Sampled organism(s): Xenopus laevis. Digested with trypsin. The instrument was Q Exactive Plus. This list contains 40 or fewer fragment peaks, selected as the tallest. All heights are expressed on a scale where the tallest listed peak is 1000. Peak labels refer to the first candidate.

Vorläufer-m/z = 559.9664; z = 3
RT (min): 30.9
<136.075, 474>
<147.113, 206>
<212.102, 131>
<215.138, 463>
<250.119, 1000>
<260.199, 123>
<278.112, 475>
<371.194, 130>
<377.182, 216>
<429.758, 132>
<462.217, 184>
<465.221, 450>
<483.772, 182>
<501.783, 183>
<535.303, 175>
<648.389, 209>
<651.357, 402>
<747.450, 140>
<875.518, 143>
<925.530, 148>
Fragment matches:
  147.113 y1
  260.199 y2
  925.530 y7
  651.357 y11++
  278.112 b2
  377.182 b3
  250.119 a2
  136.075 immonium Y
Peptide candidates: {"NYVPAAHTWHQLIK": "probable, 90%"}
Chemical formula: C79H116N22O19
Error: -0.8 ppm
Intensity explained: 55%
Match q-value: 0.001